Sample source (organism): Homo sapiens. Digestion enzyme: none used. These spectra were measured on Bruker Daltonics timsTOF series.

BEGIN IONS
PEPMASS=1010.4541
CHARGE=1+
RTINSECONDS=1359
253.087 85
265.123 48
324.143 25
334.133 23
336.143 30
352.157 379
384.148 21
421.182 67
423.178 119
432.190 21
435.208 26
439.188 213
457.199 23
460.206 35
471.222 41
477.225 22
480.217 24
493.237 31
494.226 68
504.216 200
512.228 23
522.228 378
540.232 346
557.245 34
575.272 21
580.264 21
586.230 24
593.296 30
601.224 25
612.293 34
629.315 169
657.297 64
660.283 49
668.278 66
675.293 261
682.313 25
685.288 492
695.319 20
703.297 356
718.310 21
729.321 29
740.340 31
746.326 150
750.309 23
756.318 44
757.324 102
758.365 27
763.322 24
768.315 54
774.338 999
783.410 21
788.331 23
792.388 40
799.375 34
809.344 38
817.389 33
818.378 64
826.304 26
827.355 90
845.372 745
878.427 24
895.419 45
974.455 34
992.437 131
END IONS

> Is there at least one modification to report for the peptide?
No, there is none to report.

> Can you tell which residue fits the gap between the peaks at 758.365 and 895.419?
That is a gap of 137.054, so it matches histidine (H) (residue mass 137.059).

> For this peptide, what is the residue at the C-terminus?
The residue is phenylalanine (F).

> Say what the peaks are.
y4 = 471.22 | y7 = 758.37 | y8 = 895.42 | b2 = 253.09 | b3 = 352.16 | b4 = 439.19 | b5 = 540.23 | b6 = 703.30 | b7 = 774.34 | b8 = 845.37 | y7-H2O = 740.34 | b4-H2O = 421.18 | b5-H2O = 522.23 | b6-H2O = 685.29 | b7-H2O = 756.32 | b8-H2O = 827.36 | a6 = 675.29 | precursor-H2O = 992.44 | internal STYA = 423.18

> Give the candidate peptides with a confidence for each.
DHVSTYAAF, probability 0.99

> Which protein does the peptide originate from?
HLA class II histocompatibility antigen, DP alpha 1 chain (HLA-DPA1, P20036), residues 35 to 43.

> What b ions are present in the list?
b2, b3, b4, b5, b6, b7 and b8.

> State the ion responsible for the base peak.
m/z 774.338 corresponds to b7, i.e. the first 7 residues (DHVSTYA), charge 1+.

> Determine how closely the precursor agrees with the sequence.
Computed m/z 1010.4578, giving -3.6 ppm error.